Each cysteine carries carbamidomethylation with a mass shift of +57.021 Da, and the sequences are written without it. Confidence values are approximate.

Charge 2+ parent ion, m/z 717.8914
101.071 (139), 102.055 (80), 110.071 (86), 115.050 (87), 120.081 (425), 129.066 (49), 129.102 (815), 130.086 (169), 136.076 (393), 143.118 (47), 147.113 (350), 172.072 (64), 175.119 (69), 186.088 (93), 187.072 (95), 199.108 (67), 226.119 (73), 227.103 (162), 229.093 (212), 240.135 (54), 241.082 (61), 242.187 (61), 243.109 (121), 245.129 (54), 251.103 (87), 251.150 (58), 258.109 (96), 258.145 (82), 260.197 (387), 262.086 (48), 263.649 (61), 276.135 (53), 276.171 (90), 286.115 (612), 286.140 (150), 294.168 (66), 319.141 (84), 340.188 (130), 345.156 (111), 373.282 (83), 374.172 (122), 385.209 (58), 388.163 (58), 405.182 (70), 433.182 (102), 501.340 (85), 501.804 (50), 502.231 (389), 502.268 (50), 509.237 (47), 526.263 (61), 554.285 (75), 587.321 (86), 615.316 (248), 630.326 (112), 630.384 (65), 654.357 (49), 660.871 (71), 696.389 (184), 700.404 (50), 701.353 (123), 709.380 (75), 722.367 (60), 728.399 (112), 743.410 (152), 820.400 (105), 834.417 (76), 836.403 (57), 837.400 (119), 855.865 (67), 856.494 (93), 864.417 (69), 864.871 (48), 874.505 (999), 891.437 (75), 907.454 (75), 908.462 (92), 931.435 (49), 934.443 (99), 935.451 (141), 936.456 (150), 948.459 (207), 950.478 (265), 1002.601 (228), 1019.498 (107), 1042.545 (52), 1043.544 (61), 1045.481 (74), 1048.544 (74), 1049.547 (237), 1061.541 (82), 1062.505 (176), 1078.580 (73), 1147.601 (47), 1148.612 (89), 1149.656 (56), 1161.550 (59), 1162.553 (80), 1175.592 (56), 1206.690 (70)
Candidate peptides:
1) (+42.01)-AN(+0.98)GFKPFEQILK: highly likely, 90%
Error: +8.9 ppm
Share of listed intensity explained: 40%
Bonds covered: 8 of 11
Precursor neutral mass: 1433.768 Da
Order not shown by the fragments: A1-N2, G3-F4, P6-F7
Peak labels: {"101.071": "imm Q", "102.055": "imm E", "120.081": "imm F", "129.102": "y1-H2O", "130.086": "y1-NH3", "147.113": "y1", "242.187": "y2-H2O", "258.109": "a3", "260.197": "y2", "373.282": "y3", "374.172": "PFE internal", "405.182": "FEQ internal", "501.340": "y4", "501.804": "y8²⁺", "502.231": "PFEQ internal", "502.268": "KPFE internal", "615.316": "PFEQI internal", "630.384": "y5", "728.399": "PFEQIL internal", "856.494": "y7-H2O", "874.505": "y7", "1002.601": "y8", "1206.690": "y10"}

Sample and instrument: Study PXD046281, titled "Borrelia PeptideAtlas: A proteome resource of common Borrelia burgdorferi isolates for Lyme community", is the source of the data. The specimen is from Borreliella burgdorferi. The sample: run type: fraction series; strain: B31-5A4; extract: total proteome, high pH reversed-phase fractionation; fraction: fraction 11.